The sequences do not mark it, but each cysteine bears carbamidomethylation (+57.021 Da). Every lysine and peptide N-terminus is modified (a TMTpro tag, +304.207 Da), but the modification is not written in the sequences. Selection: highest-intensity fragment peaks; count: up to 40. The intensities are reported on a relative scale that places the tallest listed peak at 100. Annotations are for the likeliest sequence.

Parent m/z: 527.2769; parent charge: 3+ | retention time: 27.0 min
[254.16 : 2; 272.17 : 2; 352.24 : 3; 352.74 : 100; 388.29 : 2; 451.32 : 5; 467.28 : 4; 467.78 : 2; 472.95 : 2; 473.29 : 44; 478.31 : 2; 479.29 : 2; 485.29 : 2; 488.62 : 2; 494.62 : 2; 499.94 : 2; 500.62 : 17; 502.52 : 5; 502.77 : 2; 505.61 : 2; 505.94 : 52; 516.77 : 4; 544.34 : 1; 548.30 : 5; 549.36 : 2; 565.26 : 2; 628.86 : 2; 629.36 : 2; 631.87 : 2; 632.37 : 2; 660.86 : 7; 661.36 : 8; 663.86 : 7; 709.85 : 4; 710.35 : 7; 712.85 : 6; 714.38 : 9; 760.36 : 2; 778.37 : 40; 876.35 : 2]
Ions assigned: y_3++ (352.74), precursor-CH4SO+++ (505.94), b_4-H3PO4 (778.37), b_2 (548.30), y_1 (451.32), y_5++ (516.77), precursor-H3PO4+++ (494.62), b_6++ (565.26), y_5-H3PO4++ (467.78), internal-PR (254.16), b_4 (876.35)
Best candidate: NEM(+15.99)T(+79.97)PRK [moderate, 75%]
Neutral mass: 1578.809 Da

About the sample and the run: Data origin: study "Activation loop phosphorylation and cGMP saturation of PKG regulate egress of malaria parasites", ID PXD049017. organism=Plasmodium falciparum 3D7. The sample: strain: 3D7; material: schizonts; treatment: compound 2 for 2 h then washout for 15 min; extract: phosphopeptides (SMOAC TiO2 and Fe-NTA), high pH reversed-phase fraction; tmt mix: PKG-GFP control, pkg T695A and pkg T695E lines (rapamycin treated), 3 biological x 2 technical replicates; fraction: 4. For digestion, trypsin was used. MS instrument: Orbitrap Eclipse | fragmentation: CID.